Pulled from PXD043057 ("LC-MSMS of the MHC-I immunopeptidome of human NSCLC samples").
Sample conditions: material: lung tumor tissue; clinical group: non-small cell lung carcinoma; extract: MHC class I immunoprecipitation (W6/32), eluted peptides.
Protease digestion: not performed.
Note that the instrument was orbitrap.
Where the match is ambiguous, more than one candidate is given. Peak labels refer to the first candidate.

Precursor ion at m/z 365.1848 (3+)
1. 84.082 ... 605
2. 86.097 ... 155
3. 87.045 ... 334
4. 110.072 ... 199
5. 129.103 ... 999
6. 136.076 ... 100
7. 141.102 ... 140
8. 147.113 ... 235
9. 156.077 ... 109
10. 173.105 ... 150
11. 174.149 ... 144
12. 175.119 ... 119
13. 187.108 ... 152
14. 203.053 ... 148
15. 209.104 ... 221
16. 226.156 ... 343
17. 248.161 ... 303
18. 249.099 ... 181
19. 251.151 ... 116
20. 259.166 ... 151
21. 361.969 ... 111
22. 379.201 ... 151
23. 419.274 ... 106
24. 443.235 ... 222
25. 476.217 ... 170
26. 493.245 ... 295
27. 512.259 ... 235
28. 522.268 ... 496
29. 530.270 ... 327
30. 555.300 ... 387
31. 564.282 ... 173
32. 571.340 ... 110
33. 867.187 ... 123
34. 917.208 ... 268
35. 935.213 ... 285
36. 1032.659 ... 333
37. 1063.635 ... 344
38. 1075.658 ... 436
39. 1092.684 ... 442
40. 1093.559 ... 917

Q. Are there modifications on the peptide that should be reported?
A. No modification to report.

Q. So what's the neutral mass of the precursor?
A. 1092.533 Da, found by subtracting 1.00728 from the m/z and multiplying the difference by 3.

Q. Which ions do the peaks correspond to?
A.
129.103 → y1-H2O
84.082 → Imm-K-NH3
530.270 → b6
248.161 → y2
493.245 → y4
147.113 → y1
512.259 → b6-H2O
443.235 → b5
564.282 → y5
476.217 → y4-NH3
379.201 → y3

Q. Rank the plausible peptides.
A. GRATGSANMTK (confidence 0.99)